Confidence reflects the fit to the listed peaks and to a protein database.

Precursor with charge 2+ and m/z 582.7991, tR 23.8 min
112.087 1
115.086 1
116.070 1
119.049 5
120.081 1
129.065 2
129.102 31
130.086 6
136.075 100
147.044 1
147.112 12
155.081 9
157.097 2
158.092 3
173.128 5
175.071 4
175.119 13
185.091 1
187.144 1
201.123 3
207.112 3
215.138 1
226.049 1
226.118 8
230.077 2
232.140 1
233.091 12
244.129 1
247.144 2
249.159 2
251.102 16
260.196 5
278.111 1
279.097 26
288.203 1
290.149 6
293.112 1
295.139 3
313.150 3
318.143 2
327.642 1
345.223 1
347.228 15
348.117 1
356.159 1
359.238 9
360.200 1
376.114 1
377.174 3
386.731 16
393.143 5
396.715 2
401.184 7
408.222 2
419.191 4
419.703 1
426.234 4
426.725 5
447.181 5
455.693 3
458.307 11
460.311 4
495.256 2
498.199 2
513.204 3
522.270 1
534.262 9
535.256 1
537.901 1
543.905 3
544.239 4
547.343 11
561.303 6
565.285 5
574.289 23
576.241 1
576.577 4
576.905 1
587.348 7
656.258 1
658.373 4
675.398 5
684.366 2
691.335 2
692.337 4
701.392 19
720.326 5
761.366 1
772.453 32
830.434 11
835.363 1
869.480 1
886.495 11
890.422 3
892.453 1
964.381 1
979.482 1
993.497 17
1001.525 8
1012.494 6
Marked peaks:
y1-H2O: 129.10
y1-NH3: 130.09
immonium Y: 136.08
y1: 147.11
int. SI-CO: 173.13
int. SI: 201.12
int. PQ: 226.12
int. DN: 230.08
a2: 251.10
y2: 260.20
b2: 279.10
int. PQS-H2O: 295.14
int. PQS: 313.15
y3: 347.23
b3-NH3: 376.11
y7++: 386.73
b3: 393.14
int. PQSI: 426.23
y4: 460.31
y5: 547.34
y6-NH3: 658.37
y6: 675.40
y7: 772.45
y8: 886.50
y9: 1001.53
Sequence: YDNPQSISLK (confident)
Source protein: Di-N-acetylchitobiase (CTBS, Q01459); Protein positions: 330-339; Protein's organism: Homo sapiens; Precursor neutral mass: 1163.584 Da

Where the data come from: The specimen is from Homo sapiens. Sample conditions: material: urine; clinical group: healthy; extract: protein fraction (ultrafiltration retentate, digested); fraction: fraction 3-5; method: LC-MS/MS, Q Exactive. Spectra were acquired by HCD fragmentation.